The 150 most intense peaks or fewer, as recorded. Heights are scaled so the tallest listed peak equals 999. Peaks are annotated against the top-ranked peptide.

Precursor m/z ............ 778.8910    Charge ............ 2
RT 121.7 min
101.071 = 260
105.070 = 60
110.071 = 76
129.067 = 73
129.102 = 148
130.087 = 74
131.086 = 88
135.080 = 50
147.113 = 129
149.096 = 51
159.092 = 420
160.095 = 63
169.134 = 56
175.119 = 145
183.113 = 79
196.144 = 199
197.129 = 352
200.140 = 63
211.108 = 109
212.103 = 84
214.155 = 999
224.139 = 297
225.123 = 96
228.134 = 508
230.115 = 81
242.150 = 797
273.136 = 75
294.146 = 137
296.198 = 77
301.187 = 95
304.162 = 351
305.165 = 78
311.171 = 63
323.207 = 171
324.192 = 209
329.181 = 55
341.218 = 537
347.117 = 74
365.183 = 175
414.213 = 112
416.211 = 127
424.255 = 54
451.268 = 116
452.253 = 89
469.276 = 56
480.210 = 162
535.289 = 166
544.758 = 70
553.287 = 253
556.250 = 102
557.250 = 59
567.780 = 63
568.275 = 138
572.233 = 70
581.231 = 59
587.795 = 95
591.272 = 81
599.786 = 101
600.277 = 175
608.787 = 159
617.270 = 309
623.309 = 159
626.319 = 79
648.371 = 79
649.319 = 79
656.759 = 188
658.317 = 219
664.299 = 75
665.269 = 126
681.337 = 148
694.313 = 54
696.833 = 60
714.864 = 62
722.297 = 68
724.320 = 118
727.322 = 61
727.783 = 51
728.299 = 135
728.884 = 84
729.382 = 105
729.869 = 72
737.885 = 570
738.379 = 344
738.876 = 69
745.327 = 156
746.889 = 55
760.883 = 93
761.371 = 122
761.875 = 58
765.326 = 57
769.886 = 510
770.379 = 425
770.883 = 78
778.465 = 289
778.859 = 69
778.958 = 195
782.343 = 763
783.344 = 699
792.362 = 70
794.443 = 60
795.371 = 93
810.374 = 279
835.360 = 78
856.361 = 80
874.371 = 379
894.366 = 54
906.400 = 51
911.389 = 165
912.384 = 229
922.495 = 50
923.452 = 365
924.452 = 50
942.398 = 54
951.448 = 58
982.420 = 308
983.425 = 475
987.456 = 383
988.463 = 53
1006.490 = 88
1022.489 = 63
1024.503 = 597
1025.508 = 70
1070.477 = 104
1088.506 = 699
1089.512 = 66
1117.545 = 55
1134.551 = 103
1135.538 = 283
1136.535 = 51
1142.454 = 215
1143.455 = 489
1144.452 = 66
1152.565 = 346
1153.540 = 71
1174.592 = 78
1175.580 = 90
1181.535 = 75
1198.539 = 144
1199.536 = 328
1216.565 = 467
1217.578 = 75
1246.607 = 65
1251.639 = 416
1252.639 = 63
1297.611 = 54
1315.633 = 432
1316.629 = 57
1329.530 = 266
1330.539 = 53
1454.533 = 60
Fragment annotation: 147.113 is y1; 294.146 is y2; 365.183 is y3; 480.210 is y4; 617.270 is y5; 745.327 is y6; 874.371 is y7; 987.456 is y8; 1088.506 is y9; 544.758 is y9^2; 1216.565 is y10; 608.787 is y10^2; 1315.633 is y11; 658.317 is y11^2; 714.864 is y12^2; 242.150 is b2; 341.218 is b3; 469.276 is b4; 129.102 is y1-H2O; 130.087 is y1-NH3; 301.187 is y3-CH4SO; 416.211 is y4-CH4SO; 727.322 is y6-H2O; 728.299 is y6-NH3; 810.374 is y7-CH4SO; 856.361 is y7-H2O; 923.452 is y8-CH4SO; 1024.503 is y9-CH4SO; 1152.565 is y10-CH4SO; 1198.539 is y10-H2O; 1199.536 is y10-NH3; 599.786 is y10-H2O^2; 600.277 is y10-NH3^2; 1251.639 is y11-CH4SO; 1297.611 is y11-H2O; 626.319 is y11-CH4SO^2; 649.319 is y11-H2O^2; 224.139 is b2-H2O; 225.123 is b2-NH3; 323.207 is b3-H2O; 324.192 is b3-NH3; 451.268 is b4-H2O; 452.253 is b4-NH3; 794.443 is b7-H2O; 922.495 is b8-H2O; 1174.592 is b10-H2O; 1175.580 is b10-NH3; 587.795 is b10-H2O^2; 1246.607 is b11-NH3; 623.309 is b11-H2O^2; 696.833 is b12-H2O^2; 101.071 is a1; 214.155 is a2; 746.889 is precursor-CH4SO^2; 769.886 is precursor-H2O^2; 200.140 is VQ-CO internal; 212.103 is QT-H2O internal; 228.134 is VQ internal; 230.115 is QT internal; 311.171 is VQT-H2O internal; 329.181 is VQT internal; 110.071 is imm(H); 924.452 is y8-CH4SO+i; 988.463 is y8+i; 1025.508 is y9-CH4SO+i; 1089.512 is y9+i; 1217.578 is y10+i; 1252.639 is y11-CH4SO+i; 1316.629 is y11+i
Leading candidate: QLVQTLEQHDAM[Oxidation]K (prob. 99%)
Modifications: oxidation on M12
Molecular formula: C65H109N19O23S
Cleavages seen: 12 of 12
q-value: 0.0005
From protein: ATP synthase subunit alpha, mitochondrial (ATP1, P07251)
Location: 252-264
Observed mass: 1555.767 Da
Order not shown by the fragments: none

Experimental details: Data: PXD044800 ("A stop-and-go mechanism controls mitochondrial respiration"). The sample is from Saccharomyces cerevisiae. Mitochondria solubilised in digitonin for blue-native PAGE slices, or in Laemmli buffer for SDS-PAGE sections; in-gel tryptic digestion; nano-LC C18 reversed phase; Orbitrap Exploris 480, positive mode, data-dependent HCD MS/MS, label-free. Sample details: material: mitochondria. Digestion enzyme: trypsin. Data were collected on Orbitrap Exploris 480.